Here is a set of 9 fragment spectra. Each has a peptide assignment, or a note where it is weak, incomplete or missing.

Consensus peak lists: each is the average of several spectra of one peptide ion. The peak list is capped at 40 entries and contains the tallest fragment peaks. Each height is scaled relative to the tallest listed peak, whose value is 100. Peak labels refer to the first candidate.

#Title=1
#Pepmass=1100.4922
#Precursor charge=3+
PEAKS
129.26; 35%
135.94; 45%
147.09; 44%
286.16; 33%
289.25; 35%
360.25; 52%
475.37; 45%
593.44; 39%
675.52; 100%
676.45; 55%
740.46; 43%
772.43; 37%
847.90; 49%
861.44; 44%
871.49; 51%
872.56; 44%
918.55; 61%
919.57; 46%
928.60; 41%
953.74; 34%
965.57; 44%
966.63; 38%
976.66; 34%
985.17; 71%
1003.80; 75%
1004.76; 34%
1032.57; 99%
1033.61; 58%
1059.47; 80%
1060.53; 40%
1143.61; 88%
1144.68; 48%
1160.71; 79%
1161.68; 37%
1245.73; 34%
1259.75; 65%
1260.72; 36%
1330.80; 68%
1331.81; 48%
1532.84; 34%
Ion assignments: 147.09 is y1; 289.25 is y3; 360.25 is y4; 475.37 is y5; 675.52 is y7; 861.44 is y8; 918.55 is y9; 286.16 is b3; 593.44 is b6; 740.46 is b7; 871.49 is b8; 928.60 is b9; 1059.47 is b10; 985.17 is b18++; 129.26 is y1-H2O; 135.94 is Y immonium; 676.45 is y7 isotope; 919.57 is y9 isotope; 1060.53 is b10 isotope
Potential peptides:
1) VADVAHFMGMSEEDATNYAVQN(deam)GWSLDAAAK, probability 80%
2) VADVAHFMGMSEEDATN(deam)YAVQNGWSLDAAAK, probability 10%
3) VADVAHFMGMSEEDATNYAVQ(deam)NGWSLDAAAK, probability 5%
The fragments leave the site open.

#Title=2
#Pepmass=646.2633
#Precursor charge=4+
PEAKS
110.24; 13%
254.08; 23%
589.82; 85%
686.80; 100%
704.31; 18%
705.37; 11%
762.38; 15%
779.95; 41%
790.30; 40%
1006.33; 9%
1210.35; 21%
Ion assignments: 589.82 is y10++; 686.80 is y12++; 779.95 is y14++; 254.08 is b2; 790.30 is b6; 1210.35 is b10; 1006.33 is b8-H2O; 762.38 is a6; 110.24 is H immonium
Potential peptides:
1) RPC(cam)C(cam)ESFSADGHC(cam)GQQDDSGRR, probability 90%
Mods: carbamidomethylation on C3, carbamidomethylation on C4 and carbamidomethylation on C13; Calculated monoisotopic mass: 2581.0241 Da; Explained intensity: 92%

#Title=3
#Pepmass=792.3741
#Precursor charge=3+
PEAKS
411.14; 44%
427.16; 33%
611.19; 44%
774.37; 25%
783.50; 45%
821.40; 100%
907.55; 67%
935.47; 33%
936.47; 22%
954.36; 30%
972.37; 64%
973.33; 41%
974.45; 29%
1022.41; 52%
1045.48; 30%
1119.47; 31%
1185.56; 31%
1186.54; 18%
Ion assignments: 611.19 is y5; 821.40 is y7; 411.14 is y7++; 935.47 is y8; 1022.41 is y9; 1185.56 is y10; 427.16 is b4; 972.37 is b9; 1119.47 is b10; 954.36 is b9-H2O; 936.47 is y8 isotope; 973.33 is b9 isotope; 1186.54 is y10 isotope
Potential peptides:
1) TPLDPDEFGFAYSNPIETSFK, probability 90%
Mods: none; Calculated monoisotopic mass: 2374.1005 Da; Explained intensity: 74%

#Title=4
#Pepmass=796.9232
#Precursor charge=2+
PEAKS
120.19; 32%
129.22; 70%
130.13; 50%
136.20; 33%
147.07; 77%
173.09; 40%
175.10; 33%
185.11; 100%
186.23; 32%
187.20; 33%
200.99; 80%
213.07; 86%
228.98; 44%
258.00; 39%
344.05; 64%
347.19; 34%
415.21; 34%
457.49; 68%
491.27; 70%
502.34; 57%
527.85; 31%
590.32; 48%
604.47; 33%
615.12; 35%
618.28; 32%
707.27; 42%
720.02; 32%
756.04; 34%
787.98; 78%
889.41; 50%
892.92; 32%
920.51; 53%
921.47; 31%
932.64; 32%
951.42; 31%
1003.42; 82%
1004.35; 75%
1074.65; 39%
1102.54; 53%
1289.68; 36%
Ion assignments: 147.07 is y1; 347.19 is y3; 491.27 is y5; 590.32 is y6; 1003.42 is b9; 129.22 is a1 or y1-H2O; 1102.54 is y11 or b10; 787.98 is parent-H2O++; 136.20 is Y immonium
Potential peptides:
1) RGYNIQSLAVGSAEK, probability 99%
Mods: none; Calculated monoisotopic mass: 1591.8318 Da; Explained intensity: 28%

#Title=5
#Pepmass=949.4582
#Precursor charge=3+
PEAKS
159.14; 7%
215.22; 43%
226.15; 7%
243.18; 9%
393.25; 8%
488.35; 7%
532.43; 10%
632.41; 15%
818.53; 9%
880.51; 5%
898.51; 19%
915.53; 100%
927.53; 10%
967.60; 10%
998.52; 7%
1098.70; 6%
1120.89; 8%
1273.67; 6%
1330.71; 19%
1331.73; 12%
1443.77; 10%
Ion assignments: 632.41 is y6; 818.53 is y7; 915.53 is y8; 1273.67 is y11; 1330.71 is y12; 1443.77 is y13; 1120.89 is y20++; 215.22 is b2; 243.18 is y2-H2O; 898.51 is y8-NH3; 532.43 is b5-H2O; 159.14 is W immonium; 1331.73 is y12 isotope
Potential peptides:
1) TLATYGIN(deam)AVC(cam)THLGC(cam)VVPWNGAENK, probability 90%
Mods: deamidation on N8, carbamidomethylation on C11 and carbamidomethylation on C16; Calculated monoisotopic mass: 2845.3527 Da; Explained intensity: 81%

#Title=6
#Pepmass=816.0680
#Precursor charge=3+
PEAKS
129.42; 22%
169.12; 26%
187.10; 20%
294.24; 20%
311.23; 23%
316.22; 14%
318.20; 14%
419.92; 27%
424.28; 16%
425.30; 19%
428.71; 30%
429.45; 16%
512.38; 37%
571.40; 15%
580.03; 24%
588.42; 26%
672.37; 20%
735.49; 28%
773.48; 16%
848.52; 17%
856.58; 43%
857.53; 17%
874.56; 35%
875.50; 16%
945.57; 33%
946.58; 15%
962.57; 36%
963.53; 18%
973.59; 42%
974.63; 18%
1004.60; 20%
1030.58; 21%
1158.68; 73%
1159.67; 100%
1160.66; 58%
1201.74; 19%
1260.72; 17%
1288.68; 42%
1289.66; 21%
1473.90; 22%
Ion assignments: 294.24 is y2; 425.30 is y3; 588.42 is y4; 735.49 is y5; 848.52 is y6; 962.57 is y7; 1158.68 is y9; 580.03 is y9++; 1473.90 is y12; 512.38 is b5; 672.37 is b6; 773.48 is b7; 874.56 is b8; 973.59 is b9; 1030.58 is b10; 1159.67 is b11; 1288.68 is b12; 856.58 is b16++; 1260.72 is a12; 571.40 is b11-H2O++ or y4-NH3; 945.57 is y7-NH3 or a9; 875.50 is b8 isotope; 963.53 is y7 isotope; 974.63 is b9 isotope; 1160.66 is b11 isotope; 1289.66 is b12 isotope
Potential peptides:
1) RGGLQC(cam)TTVGEEPVNLFYMFK, probability 99%
Mods: carbamidomethylation on C6; Calculated monoisotopic mass: 2445.1821 Da; Explained intensity: 75%

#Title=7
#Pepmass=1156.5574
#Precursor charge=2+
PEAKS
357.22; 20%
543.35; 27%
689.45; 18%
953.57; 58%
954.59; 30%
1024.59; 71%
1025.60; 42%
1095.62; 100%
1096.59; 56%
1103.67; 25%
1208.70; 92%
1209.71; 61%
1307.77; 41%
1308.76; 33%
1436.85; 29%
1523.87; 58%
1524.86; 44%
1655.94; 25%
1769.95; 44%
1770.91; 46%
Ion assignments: 689.45 is y6; 953.57 is y8; 1024.59 is y9; 1095.62 is y10; 1208.70 is y11; 1307.77 is y12; 1436.85 is y13; 1523.87 is y14; 1769.95 is y16; 543.35 is b6; 954.59 is y8 isotope; 1025.60 is y9 isotope; 1096.59 is y10 isotope; 1209.71 is y11 isotope; 1308.76 is y12 isotope; 1524.86 is y14 isotope; 1770.91 is y16 isotope
Potential peptides:
1) SPSTAVDMSEVLAAYTNDVVSR, probability 90%
Mods: none; Calculated monoisotopic mass: 2311.1002 Da; Explained intensity: 92%

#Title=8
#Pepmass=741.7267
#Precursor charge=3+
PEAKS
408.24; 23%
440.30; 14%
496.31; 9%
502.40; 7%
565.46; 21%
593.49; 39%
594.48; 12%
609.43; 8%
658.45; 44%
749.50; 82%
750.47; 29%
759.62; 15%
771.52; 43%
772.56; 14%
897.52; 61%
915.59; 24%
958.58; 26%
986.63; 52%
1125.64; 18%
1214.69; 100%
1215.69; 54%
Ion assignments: 749.50 is y7; 658.45 is b6; 771.52 is b7; 915.59 is b9; 986.63 is b10; 1214.69 is b12; 502.40 is y4-H2O; 440.30 is b4-H2O; 897.52 is b9-H2O; 958.58 is a10; 750.47 is y7 isotope; 772.56 is b7 isotope; 1215.69 is b12 isotope
Potential peptides:
1) SRVDVTIGSALDIFGGDLPYK, probability 90%
Mods: none; Calculated monoisotopic mass: 2222.1583 Da; Explained intensity: 79%

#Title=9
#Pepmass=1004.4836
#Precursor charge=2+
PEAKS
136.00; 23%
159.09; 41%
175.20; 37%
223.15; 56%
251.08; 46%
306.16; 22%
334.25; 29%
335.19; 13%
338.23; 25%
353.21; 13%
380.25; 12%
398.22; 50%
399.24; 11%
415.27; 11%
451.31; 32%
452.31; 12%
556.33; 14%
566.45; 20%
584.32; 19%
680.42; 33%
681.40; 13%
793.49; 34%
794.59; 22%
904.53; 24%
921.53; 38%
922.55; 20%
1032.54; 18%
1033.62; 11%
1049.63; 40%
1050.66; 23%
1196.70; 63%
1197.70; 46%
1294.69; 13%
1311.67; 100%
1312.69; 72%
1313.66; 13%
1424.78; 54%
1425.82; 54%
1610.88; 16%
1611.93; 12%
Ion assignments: 175.20 is y1; 338.23 is y2; 451.31 is y3; 566.45 is y4; 680.42 is y5; 793.49 is y6; 921.53 is y7; 1049.63 is y8; 1196.70 is y9; 1311.67 is y10; 1424.78 is y11; 1610.88 is y12; 251.08 is b2; 398.22 is b3; 584.32 is b4; 904.53 is y7-NH3; 1032.54 is y8-NH3; 1294.69 is y10-NH3; 380.25 is b3-H2O; 223.15 is a2; 556.33 is a4; 136.00 is Y immonium; 159.09 is W immonium; 399.24 is b3 isotope; 452.31 is y3 isotope; 681.40 is y5 isotope; 794.59 is y6 isotope; 922.55 is y7 isotope; 1033.62 is y8-NH3 isotope; 1050.66 is y8 isotope; 1197.70 is y9 isotope; 1312.69 is y10 isotope; 1425.82 is y11 isotope; 1611.93 is y12 isotope
Potential peptides:
1) SYFWLDFQQLNDIYR, probability 99%
Mods: none; Calculated monoisotopic mass: 2006.9527 Da; Explained intensity: 92%

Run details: Sampled organism(s): Zea mays. Method used for fragmentation: HCD. Fragments were measured at unit resolution, so match them within 0.5 m/z.